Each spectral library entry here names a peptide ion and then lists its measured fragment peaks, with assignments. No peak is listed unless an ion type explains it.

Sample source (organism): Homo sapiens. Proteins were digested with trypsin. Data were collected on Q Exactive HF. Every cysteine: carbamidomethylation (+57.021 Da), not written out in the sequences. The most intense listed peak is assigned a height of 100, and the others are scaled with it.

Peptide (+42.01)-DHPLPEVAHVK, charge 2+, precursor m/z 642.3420
110.072: 57 (Imm-H)
129.102: 31 (y1-18)
130.086: 8 (y1-17)
147.113: 25 (y1)
183.149: 16 (int PL-28)
211.144: 8 (int PL)
235.117: 5 (int HP)
237.135: 8 (int HV)
246.181: 7 (y2)
267.108: 19 (a2)
277.093: 52 (b2-18)
295.104: 46 (b2)
308.170: 5 (int VAH)
326.171: 7 (int PEV)
383.238: 16 (y3)
390.224: 7 (y7^2)
454.274: 6 (y4)
534.265: 15 (int PEVAH)
553.344: 8 (y5)
554.816: 7 (y10-18^2)
563.824: 5 (y10^2)
633.334: 25 (precursor-18^2)
779.443: 61 (y7)
892.522: 5 (y8)
901.431: 8 (b8)
989.579: 100 (y9)
Estimated probability: 0.85